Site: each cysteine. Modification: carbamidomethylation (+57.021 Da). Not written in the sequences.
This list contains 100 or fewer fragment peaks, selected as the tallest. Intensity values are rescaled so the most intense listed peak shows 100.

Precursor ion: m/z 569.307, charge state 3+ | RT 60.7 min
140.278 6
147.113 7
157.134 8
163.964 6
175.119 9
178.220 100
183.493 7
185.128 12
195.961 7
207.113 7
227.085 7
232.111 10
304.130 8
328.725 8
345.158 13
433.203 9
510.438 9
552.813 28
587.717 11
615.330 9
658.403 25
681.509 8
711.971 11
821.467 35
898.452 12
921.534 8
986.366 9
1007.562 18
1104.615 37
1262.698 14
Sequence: IACVSAPSVYQK[GG]LR
How sure: 99%
PTMs: a diglycine remnant of ubiquitin on K12
Elemental formula: C74H124N22O22S
Calculated mass: 1704.8981 Da
Share of listed intensity explained: 43%
Cleavages seen: 8 of 13
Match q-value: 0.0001
From protein: EEF1A lysine methyltransferase 1 (EEF1AKMT1, Q8WVE0)
Species: Homo sapiens
Precursor neutral mass: 1704.899 Da
Annotated peaks:
y1: 175.119
y4: 658.403
y5: 821.467
y7: 1007.562
y8: 1104.615
y8²⁺: 552.813
y10: 1262.698
b2: 185.128
b3: 345.158
a2: 157.134

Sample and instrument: The sample originates from Homo sapiens. Sample conditions: strain: HEK293T; material: cells; genotype: mysterin RING finger and ATPase mutant (H4014N/K2426A/K2775A) overexpression; extract: K-ε-GG ubiquitin remnant peptide enrichment. Digestion protease: trypsin. The measurements used Orbitrap Fusion Lumos as the mass spectrometer and HCD for fragmentation.